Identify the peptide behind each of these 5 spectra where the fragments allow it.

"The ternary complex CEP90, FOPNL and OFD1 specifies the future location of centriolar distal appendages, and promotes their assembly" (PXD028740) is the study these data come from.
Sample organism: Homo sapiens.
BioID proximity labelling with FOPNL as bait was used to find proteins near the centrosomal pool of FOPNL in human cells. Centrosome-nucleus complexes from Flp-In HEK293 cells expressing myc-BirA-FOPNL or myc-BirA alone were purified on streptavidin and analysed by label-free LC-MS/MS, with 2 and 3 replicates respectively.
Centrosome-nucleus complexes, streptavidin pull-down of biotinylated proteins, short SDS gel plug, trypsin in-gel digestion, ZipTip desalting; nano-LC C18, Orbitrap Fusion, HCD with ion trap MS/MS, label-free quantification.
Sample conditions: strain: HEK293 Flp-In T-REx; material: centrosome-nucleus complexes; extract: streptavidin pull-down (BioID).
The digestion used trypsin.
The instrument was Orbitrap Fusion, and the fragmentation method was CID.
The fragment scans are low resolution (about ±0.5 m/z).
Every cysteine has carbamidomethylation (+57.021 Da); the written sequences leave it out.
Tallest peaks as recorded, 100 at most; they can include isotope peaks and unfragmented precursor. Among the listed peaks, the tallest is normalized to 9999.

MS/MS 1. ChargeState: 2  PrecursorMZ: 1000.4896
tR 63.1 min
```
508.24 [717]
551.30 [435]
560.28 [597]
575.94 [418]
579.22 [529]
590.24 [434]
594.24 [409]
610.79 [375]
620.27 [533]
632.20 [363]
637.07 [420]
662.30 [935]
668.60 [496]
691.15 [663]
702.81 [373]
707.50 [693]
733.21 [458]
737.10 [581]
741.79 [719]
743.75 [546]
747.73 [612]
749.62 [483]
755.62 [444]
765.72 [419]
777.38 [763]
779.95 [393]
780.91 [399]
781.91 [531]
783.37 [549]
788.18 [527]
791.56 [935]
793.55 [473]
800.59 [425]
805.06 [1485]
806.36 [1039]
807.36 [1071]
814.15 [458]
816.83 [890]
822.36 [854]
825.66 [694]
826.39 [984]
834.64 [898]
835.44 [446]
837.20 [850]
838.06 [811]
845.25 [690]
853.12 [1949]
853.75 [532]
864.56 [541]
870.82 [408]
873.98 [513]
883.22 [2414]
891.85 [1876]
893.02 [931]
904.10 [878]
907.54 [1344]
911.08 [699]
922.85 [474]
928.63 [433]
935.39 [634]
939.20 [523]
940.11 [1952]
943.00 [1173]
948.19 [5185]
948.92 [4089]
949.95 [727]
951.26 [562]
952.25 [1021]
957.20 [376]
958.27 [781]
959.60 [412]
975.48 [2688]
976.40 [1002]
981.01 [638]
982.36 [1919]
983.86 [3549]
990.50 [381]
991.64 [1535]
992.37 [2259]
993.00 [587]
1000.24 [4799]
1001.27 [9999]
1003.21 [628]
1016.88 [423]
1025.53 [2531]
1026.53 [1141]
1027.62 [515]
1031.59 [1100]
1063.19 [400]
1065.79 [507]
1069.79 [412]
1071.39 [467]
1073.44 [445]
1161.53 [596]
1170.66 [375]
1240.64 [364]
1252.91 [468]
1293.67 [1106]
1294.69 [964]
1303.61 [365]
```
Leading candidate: TGQEYKPGNPPAEIGQNIS
Probability: 99%
Error: -0.0 ppm
Backbone bonds with an ion: 6 of 18
Measured neutral mass: 1998.965 Da
Termini: one end was not made by the enzyme
Peak annotations:
m/z 948.19: b18^2
m/z 975.48: b9
m/z 1025.53: y10
m/z 992.37: precursor-17^2
m/z 991.64: precursor-18^2
m/z 1026.53: y10 iso1
m/z 1293.67: y13
m/z 976.40: b9 iso1
m/z 1294.69: y13 iso1
m/z 707.50: b6
m/z 579.22: b5
m/z 551.30: a5
m/z 928.63: y9
m/z 1240.64: b12

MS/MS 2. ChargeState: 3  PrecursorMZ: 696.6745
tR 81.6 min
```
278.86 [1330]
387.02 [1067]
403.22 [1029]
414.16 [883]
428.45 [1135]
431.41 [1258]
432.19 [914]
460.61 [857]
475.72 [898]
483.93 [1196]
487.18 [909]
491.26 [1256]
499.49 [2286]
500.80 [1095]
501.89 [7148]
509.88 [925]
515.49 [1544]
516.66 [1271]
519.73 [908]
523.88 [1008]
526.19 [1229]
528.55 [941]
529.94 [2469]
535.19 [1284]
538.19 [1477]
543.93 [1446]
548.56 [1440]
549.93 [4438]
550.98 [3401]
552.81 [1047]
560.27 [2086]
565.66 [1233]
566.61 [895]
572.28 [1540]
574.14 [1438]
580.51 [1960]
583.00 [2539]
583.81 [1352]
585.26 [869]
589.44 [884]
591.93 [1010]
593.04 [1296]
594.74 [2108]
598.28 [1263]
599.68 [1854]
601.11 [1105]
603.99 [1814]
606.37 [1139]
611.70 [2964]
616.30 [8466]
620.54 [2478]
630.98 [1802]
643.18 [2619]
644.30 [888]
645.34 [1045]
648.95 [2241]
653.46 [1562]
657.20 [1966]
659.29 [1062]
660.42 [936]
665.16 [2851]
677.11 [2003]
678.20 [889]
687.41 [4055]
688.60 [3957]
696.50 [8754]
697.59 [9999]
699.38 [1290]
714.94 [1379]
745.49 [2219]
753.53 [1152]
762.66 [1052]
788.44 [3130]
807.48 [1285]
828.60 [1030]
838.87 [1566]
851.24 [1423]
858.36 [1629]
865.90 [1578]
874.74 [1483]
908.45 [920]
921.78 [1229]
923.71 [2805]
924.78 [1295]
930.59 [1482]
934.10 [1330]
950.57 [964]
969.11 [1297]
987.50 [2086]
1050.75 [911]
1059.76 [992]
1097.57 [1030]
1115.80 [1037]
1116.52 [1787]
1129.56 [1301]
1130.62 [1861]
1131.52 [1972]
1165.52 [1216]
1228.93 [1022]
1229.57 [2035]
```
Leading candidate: TQPSSGVDSAVGTLPATSPQST
Probability: 60%
Measured neutral mass: 2087.002 Da
Peak annotations:
m/z 788.44: y8
m/z 1229.57: y13
m/z 515.49: b11^2
m/z 930.59: b10
m/z 543.93: b12^2
m/z 699.38: b15^2
m/z 414.16: b4 or y4-18

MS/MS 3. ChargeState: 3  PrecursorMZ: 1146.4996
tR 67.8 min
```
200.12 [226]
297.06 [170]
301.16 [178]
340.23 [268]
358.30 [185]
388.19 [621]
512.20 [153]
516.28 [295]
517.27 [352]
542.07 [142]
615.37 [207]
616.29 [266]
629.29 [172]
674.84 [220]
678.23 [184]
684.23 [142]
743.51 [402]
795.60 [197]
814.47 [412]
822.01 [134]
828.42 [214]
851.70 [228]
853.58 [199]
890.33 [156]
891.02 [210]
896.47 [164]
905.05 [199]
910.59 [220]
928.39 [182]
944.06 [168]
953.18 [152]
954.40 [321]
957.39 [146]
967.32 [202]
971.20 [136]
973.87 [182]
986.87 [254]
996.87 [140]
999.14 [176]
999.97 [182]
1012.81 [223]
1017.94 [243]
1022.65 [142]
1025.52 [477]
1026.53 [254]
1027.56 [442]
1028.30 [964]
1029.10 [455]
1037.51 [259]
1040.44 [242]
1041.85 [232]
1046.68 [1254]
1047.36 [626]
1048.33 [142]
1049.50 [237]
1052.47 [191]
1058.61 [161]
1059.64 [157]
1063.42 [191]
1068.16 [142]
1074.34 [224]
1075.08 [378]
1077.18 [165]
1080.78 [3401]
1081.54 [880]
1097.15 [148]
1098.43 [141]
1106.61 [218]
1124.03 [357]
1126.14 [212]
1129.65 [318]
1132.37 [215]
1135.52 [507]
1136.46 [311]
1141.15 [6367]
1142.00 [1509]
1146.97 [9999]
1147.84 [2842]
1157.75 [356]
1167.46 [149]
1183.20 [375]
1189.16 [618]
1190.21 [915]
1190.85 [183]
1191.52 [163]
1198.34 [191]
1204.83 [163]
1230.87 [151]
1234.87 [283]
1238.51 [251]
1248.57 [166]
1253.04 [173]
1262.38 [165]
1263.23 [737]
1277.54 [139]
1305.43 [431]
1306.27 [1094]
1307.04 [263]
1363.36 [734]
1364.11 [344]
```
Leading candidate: AQTGPEEDSGSSEEESDSEEEAETLAQVKPSGK
Probability: 99%
Error: +0.2 ppm
Backbone bonds with an ion: 13 of 32
Measured neutral mass: 3436.477 Da
Termini: one end was not made by the enzyme
Peak annotations:
m/z 1141.15: b22^2
m/z 1046.68: y30^3
m/z 1028.30: y10
m/z 1190.21: y22^2
m/z 1363.36: y26^2
m/z 388.19: y4
m/z 1029.10: y10 iso1
m/z 814.47: y8
m/z 743.51: y7
m/z 1157.75: y11
m/z 954.40: b10-18
m/z 516.28: y5
m/z 200.12: b2
m/z 828.42: b8
m/z 615.37: y6
m/z 358.30: b4
m/z 301.16: b3

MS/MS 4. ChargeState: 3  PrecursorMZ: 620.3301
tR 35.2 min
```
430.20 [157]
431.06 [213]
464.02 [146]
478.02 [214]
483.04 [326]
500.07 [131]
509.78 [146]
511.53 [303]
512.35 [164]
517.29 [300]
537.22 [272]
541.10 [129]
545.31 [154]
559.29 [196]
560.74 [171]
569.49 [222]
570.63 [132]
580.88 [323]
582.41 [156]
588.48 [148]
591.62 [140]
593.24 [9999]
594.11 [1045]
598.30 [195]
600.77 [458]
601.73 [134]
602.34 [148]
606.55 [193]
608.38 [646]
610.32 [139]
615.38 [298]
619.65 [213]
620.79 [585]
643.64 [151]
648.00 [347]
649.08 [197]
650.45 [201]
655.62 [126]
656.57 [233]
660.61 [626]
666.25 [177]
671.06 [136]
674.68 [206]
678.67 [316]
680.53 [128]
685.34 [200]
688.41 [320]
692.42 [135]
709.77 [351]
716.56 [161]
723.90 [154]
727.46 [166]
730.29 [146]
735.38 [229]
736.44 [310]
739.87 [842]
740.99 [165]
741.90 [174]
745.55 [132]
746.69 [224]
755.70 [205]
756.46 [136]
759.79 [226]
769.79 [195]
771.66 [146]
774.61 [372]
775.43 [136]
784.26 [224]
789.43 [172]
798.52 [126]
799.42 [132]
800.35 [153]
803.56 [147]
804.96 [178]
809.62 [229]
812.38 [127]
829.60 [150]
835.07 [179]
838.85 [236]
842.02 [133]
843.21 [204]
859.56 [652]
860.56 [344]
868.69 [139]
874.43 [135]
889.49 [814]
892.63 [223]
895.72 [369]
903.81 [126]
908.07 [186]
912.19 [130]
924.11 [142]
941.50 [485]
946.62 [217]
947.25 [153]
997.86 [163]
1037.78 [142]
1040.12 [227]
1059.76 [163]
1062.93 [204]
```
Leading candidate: no confident match
Measured neutral mass: 1857.968 Da

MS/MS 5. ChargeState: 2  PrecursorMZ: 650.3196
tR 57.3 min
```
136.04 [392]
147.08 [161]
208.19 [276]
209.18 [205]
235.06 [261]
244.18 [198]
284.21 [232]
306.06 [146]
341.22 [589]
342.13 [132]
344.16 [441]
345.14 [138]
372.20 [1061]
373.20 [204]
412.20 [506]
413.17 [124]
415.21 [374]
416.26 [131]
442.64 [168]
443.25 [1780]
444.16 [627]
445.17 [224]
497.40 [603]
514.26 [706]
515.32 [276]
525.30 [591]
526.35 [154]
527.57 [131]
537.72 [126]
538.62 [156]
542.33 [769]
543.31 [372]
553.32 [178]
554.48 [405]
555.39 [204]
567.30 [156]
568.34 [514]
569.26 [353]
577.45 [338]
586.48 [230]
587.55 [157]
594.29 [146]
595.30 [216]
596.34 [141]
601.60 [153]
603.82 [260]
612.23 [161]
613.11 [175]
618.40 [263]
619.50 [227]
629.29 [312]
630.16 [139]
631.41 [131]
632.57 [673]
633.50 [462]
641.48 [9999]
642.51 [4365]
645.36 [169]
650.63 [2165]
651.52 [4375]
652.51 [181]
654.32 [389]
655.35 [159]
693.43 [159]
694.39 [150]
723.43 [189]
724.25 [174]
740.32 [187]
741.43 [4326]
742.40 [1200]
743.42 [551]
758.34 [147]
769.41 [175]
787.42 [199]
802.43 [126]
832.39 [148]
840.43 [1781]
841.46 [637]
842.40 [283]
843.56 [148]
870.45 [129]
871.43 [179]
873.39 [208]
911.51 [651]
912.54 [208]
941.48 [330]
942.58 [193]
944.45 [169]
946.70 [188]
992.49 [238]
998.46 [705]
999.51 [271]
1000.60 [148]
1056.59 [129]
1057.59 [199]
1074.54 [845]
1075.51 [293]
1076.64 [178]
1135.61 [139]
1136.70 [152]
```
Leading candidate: QPYAVSELAGHQ
Probability: 99%
Error: -0.7 ppm
Backbone bonds with an ion: 10 of 11
Measured neutral mass: 1298.625 Da
Termini: one end was not made by the enzyme
Peak annotations:
m/z 641.48: precursor-18^2
m/z 741.43: y7
m/z 840.43: y8
m/z 443.25: b4-17
m/z 742.40: y7 iso1
m/z 372.20: b3-17
m/z 1074.54: y10
m/z 542.33: b5-17
m/z 998.46: b10-18
m/z 911.51: y9
m/z 841.46: y8 iso1
m/z 444.16: b4-17 iso1
m/z 525.30: y5
m/z 341.22: y3
m/z 412.20: y4
m/z 136.04: imm. Y
m/z 654.32: y6
m/z 543.31: b5-17 iso1
m/z 941.48: b9-18
m/z 629.29: b6-17
m/z 1075.51: y10 iso1
m/z 208.19: b2-18
m/z 284.21: y2
m/z 586.48: y11^2
m/z 912.54: y9 iso1
m/z 373.20: b3-17 iso1
m/z 942.58: b9-18 iso1
m/z 655.35: y6 iso1
m/z 526.35: y5 iso1
m/z 630.16: b6-17 iso1
m/z 413.17: y4 iso1